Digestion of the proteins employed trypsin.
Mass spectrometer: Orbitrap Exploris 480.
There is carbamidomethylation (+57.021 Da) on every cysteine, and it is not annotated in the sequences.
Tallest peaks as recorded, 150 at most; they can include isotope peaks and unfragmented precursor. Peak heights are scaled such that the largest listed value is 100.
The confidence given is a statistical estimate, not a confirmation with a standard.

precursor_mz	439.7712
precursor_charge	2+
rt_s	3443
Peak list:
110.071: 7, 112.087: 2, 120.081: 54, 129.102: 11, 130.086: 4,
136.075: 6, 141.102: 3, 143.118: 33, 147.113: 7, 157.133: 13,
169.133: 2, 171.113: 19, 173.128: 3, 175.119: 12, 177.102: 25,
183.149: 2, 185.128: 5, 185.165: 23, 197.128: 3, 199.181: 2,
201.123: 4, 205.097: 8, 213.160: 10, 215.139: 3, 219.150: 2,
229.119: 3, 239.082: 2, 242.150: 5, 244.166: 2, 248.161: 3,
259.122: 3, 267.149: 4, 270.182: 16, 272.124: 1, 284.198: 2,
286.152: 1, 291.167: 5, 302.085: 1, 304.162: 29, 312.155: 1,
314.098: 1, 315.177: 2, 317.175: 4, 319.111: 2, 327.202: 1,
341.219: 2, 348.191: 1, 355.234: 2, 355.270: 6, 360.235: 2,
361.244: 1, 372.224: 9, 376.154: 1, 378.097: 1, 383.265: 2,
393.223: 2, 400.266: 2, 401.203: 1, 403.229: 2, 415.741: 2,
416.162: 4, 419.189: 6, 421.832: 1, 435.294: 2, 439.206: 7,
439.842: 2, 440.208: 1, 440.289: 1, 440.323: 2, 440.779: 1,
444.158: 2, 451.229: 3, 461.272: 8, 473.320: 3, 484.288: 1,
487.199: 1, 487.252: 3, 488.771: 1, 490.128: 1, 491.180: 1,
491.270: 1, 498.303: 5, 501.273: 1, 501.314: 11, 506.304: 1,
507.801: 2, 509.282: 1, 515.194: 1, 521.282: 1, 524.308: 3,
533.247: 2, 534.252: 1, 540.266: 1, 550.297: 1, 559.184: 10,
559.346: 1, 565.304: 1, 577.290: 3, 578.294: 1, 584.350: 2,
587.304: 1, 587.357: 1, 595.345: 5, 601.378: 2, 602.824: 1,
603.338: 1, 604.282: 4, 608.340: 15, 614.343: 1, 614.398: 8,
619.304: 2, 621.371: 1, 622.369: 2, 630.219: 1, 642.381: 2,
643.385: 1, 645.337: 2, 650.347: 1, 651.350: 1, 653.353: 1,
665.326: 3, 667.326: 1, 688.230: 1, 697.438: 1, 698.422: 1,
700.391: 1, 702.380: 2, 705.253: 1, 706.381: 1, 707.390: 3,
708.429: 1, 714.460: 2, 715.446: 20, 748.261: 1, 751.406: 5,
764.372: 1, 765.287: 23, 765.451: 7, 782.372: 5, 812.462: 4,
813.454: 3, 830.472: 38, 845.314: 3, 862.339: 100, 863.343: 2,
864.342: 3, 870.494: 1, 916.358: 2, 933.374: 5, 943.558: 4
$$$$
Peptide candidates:
1. LGIAYLTK [fairly confident]
Mods: none
Chemical formula: C42H71N9O11
Calculated monoisotopic mass: 877.5273 Da
Precursor mass error: +0.6 ppm
Bonds covered: 7 of 7
Neutral mass: 877.528 Da
Order not shown by the fragments: none
Identified fragments:
  129.102 y1-H2O+
  130.086 y1-NH3+
  136.075 Y immonium
  143.118 a2+
  147.113 y1+
  171.113 b2+
  248.161 y2+
  284.198 b3+
  355.234 b4+
  361.244 y3+
  524.308 y4+
  595.345 y5+
  708.429 y6+
  765.451 y7+
Looks chimeric with: FFTGIEIHPGAK [z=3] - y4+ 372.224, y5+ 509.282, y6+ 622.369, y7+ 751.406